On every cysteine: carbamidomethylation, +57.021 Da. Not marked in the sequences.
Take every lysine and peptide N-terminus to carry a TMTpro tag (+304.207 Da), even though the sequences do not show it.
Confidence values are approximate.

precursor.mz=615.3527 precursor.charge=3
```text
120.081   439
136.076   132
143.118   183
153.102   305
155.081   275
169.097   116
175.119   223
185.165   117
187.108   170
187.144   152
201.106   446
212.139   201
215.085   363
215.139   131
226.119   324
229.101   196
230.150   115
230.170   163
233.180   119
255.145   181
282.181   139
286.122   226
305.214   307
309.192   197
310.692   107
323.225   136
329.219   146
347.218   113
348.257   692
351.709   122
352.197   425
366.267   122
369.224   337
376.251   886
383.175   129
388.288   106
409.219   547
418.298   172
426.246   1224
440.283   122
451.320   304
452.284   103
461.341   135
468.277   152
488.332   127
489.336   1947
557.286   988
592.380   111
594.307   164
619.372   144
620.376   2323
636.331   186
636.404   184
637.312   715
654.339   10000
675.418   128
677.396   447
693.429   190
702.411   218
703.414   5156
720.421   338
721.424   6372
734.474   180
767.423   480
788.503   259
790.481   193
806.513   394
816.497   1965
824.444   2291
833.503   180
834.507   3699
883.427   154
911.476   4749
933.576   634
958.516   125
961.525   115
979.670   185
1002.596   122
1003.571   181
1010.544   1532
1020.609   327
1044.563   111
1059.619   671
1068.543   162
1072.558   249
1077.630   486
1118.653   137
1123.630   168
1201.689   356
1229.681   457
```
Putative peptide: AIMTLVSGIPMGPPR (99%)
Elemental formula: C76[13C]7H143N19[15N]2O21S2
Error: -1.2 ppm
Bond coverage: 13 of 14
Source protein: N-acetylneuraminate lyase (Npl, Q66H59)
Residues: 268-282
Organism: Rattus norvegicus
Precursor neutral mass: 1843.036 Da
Order taken from the database: none
Ion assignments: 175.12 -> y(1), 369.22 -> y(3), 426.25 -> y(4), 557.29 -> y(5), 654.34 -> y(6), 767.42 -> y(7), 824.44 -> y(8), 911.48 -> y(9), 1010.54 -> y(10), 1123.63 -> y(11), 376.25 -> b(1), 489.34 -> b(2), 620.38 -> b(3), 721.42 -> b(4), 834.51 -> b(5), 933.58 -> b(6), 1020.61 -> b(7), 1077.63 -> b(8), 255.15 -> y(2)-NH3, 352.20 -> y(3)-NH3, 409.22 -> y(4)-NH3, 637.31 -> y(6)-NH3, 703.41 -> b(4)-H2O, 816.50 -> b(5)-H2O, 1002.60 -> b(7)-H2O, 1059.62 -> b(8)-H2O, 348.26 -> a(1), 461.34 -> a(2), 592.38 -> a(3), 693.43 -> a(4), 806.51 -> a(5), 155.08 -> GP internal, 169.10 -> VS-H2O internal, 187.11 -> VS internal, 187.14 -> TL-CO internal, 201.11 -> PM-CO internal, 215.14 -> TL internal, 229.10 -> PM internal, 286.12 -> PMG internal, 383.18 -> PMGP internal, 305.21 -> cleaved tag

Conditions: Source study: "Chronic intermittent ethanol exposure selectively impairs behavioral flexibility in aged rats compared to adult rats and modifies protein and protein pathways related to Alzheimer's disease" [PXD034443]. Species sampled: Rattus norvegicus. Sample conditions: material: hippocampus; time: aged (70 weeks old at start); tmt mix: ethanol gavage and water gavage rats; fraction: 6. Protein cleavage by trypsin. These spectra were measured on Q Exactive HF.